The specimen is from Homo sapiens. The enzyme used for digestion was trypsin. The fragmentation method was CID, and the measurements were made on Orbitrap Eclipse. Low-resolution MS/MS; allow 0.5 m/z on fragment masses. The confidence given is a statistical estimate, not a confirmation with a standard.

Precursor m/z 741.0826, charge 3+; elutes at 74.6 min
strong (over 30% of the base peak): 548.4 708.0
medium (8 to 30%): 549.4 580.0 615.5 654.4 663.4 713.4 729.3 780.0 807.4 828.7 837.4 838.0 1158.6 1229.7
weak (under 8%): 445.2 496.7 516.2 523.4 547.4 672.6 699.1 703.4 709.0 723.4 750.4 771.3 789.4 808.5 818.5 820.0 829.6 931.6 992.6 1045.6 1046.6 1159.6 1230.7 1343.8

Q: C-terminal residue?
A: Lysine [K].

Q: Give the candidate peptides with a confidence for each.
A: [+304.2071]-DGLLDLNIANAGSDPK[+304.2071]
Match probability: 99%
Other candidates: none

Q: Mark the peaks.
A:
| m/z | ion |
|---|---|
| 548.4 | y(2)+ |
| 663.4 | y(3)+ |
| 750.4 | y(4)+ |
| 807.4 | y(5)+ |
| 992.6 | y(7)+ |
| 496.7 | y(7)++ |
| 703.4 | b(4)+ |
| 818.5 | b(5)+ |
| 931.6 | b(6)+ |
| 1045.6 | b(7)+ |
| 1158.6 | b(8)+ |
| 1229.7 | b(9)+ |
| 615.5 | b(9)++ |
| 1343.8 | b(10)+ |
| 672.6 | b(10)++ |
| 708.0 | b(11)++ |
| 780.0 | b(13)++ |
| 837.4 | b(14)++ |
| 789.4 | y(5)-H2O+ |
| 828.7 | b(14)-H2O++ |
| 580.0 | b(8)++ or y(9)-H2O++ |
| 549.4 | y(2)+ isotope |
| 808.5 | y(5)+ isotope |
| 1230.7 | b(9)+ isotope |

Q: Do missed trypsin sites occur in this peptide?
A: Zero missed sites.

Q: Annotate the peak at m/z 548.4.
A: The ion y(2)+ accounts for m/z 548.4: the last 2 residues (PK), charge 1+.